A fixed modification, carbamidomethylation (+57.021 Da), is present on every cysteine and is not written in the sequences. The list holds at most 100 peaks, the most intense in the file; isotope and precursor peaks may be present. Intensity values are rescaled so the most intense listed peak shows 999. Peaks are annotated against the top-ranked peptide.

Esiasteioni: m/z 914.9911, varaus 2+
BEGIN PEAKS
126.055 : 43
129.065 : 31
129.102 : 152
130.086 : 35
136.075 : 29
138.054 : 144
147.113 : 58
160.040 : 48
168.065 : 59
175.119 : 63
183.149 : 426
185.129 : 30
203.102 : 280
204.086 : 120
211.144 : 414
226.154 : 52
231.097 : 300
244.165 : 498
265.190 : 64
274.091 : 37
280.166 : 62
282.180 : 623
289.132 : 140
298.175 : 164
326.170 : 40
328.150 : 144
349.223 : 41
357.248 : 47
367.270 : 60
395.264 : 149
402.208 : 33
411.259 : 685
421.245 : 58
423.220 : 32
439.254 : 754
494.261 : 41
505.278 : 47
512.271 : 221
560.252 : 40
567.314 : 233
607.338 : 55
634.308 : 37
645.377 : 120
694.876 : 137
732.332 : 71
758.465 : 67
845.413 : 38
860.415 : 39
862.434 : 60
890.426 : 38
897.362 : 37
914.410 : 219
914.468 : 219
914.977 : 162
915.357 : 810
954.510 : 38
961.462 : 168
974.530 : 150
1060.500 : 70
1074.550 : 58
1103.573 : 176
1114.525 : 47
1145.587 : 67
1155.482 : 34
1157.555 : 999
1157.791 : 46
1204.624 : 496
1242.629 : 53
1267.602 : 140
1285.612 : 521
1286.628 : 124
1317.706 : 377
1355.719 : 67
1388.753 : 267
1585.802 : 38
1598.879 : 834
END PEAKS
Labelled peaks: 147.113 is y1, 244.165 is y2, 357.248 is y3, 645.377 is y5, 758.465 is y6, 974.530 is y8, 1103.573 is y9, 1204.624 is y10, 1317.706 is y11, 1388.753 is y12, 694.876 is y12^2, 1598.879 is y14, 231.097 is b2, 328.150 is b3, 512.271 is b5, 1585.802 is b14, 129.102 is y1-H2O, 130.086 is y1-NH3, 226.154 is y2-H2O, 423.220 is b4-H2O, 494.261 is b5-H2O, 203.102 is a2, 282.180 is PLA internal, 395.264 is PLAL internal
Suggested sequence: TEPLALTETDICKLPK
Posterior probability: 99%
Formula: C80H137N19O27S
Precursor error: +1.3 ppm
Explained intensity: 40%
Cleavages seen: 12 of 15
Organism: Homo sapiens
Observed mass: 1827.968 Da
Peptide ends: one end was not made by the enzyme

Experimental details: The sample was sourced from Homo sapiens. Label-free proteomics of cerebrospinal fluid from children with bacterial meningitis, viral meningitis and non-infected hospital controls. The aim is to find proteins that distinguish bacterial meningitis from the other groups as diagnostic biomarkers. Conditions of this sample: material: cerebrospinal fluid. Protease: trypsin. Spectra from Q Exactive. Multiply charged fragments may be listed at their singly charged m/z, since the data were charge-deconvoluted.